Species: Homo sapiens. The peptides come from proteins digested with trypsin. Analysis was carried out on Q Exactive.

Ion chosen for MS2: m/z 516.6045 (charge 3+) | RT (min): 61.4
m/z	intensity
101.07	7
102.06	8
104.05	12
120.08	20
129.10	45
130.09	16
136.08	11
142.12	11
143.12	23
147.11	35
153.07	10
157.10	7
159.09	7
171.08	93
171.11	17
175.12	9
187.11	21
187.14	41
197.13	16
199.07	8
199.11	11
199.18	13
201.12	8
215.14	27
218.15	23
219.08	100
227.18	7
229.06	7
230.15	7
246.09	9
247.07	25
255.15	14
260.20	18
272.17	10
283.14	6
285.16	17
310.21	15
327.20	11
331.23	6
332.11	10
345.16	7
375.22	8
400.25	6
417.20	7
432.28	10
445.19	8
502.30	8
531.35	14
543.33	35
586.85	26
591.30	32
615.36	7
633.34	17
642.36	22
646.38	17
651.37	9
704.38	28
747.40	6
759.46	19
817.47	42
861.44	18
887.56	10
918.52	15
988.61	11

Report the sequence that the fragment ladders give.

Precursor m/z 516.6045 at 3+ works out to 1546.792 Da neutral mass.

y ladder, starting at 19.018 for water plus a proton, read from the C-terminus:
y1 147.11: +128.09 = K
y2 218.15: +71.04 = A
y3 331.23: +113.08 = L/I
y4 432.28: +101.05 = T
y5 531.35: +99.07 = V
y6 646.38: +115.03 = D
y7 759.46: +113.08 = L/I
y8 887.56: +128.10 = K
y9 988.61: +101.05 = T
Spacing between the final y ion and MH+: 559.19 = a gap, left open

That gives (559.19 Da)TKLDVTLAK; these steps do not settle the rest. Mass does not tell L from I, so L stands for either.

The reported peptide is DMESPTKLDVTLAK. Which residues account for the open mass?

559.19 = DMESP (calculated 559.195)
Calculated mass 1546.791 Da; observed 1546.792 Da.

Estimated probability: 99%
What each peak is: 102.06: imm(E) | 104.05: imm(M) | 129.10: y1-H2O | 130.09: y1-NH3 | 147.11: y1 | 201.12: y2-NH3 | 218.15: y2 | 219.08: a2 | 229.06: b2-H2O | 247.07: b2 | 327.20: int. PTK | 331.23: y3 | 432.28: y4 | 531.35: y5 | 543.33: y10²⁺ | 586.85: y11²⁺ | 642.36: y12-H2O²⁺ | 646.38: y6 | 651.37: y12²⁺ | 759.46: y7 | 887.56: y8 | 988.61: y9